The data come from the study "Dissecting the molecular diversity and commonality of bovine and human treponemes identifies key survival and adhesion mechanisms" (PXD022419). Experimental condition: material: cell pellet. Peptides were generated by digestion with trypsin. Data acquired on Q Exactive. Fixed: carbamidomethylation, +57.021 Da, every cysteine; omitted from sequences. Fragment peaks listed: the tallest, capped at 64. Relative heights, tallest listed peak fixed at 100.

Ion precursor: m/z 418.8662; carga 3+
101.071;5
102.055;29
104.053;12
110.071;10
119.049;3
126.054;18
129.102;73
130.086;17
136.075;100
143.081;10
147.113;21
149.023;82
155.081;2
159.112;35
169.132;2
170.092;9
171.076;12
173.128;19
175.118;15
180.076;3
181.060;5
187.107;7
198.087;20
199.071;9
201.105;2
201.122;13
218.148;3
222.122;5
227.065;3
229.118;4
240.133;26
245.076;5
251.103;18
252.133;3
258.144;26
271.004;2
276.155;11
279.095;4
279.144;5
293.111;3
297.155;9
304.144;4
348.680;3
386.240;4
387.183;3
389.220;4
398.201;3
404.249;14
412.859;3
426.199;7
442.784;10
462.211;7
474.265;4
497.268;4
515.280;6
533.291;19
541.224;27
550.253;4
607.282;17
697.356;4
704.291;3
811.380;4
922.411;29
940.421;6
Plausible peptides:
1) QSVEDYEKEK: 0.99
Theoretical neutral mass: 1253.5776 Da | Precursor mass error: -0.6 ppm | Bonds covered: 7 of 9 | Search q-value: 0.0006 | Neutral mass: 1253.577 Da | Stretches of unproven order: Q1-V3
Peaks accounted for: a1 101.07 | Imm-E 102.06 | y1-H2O 129.10 | y1-NH3 130.09 | Imm-Y 136.08 | y1 147.11 | internal-SV-CO 159.11 | internal-SV 187.11 | b2-H2O 198.09 | b2-NH3 199.07 | internal-VE-CO 201.12 | internal-ED-H2O 227.07 | internal-VE 229.12 | internal-ED 245.08 | internal-DY-CO 251.10 | y2-H2O 258.14 | y2 276.16 | internal-DY 279.10 | internal-YE 293.11 | b3-H2O 297.16 | y5++ 348.68 | y3-H2O 386.24 | internal-EKE 387.18 | y3 404.25 | precursor-H2O+++ 412.86 | b4-H2O 426.20 | y4-H2O 515.28 | y4 533.29 | b5-H2O 541.22 | internal-YEKE 550.25 | b6-H2O 704.29 | y6 811.38 | y7-H2O 922.41 | y7 940.42